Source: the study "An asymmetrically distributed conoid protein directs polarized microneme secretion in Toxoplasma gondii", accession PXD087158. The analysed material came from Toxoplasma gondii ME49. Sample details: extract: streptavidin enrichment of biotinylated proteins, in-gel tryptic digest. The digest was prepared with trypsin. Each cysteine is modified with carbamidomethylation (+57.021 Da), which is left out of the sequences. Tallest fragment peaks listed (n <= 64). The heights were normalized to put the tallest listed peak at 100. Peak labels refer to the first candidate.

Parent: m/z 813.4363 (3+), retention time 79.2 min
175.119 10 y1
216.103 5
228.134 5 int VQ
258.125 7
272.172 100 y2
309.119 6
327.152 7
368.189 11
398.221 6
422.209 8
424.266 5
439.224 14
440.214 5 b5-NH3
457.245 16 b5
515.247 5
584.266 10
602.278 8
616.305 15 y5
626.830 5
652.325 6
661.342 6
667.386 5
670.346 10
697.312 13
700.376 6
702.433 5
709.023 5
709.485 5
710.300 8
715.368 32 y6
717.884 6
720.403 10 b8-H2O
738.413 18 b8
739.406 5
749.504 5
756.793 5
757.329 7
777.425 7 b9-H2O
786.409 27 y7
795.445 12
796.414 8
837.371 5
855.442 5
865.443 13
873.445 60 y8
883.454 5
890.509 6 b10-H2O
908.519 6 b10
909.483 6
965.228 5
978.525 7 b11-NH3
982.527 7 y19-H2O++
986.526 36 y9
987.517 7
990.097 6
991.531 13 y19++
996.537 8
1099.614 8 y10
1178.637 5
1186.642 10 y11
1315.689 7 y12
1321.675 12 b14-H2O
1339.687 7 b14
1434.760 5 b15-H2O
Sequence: QGASLPALGLSQESILSAVQTDPR
Posterior probability: 99%
Other possibilities: nothing close
Chemical formula: C104H176N30O37
Theoretical neutral mass: 2437.2813 Da
Precursor mass error: +2.4 ppm
Organism: Toxoplasma gondii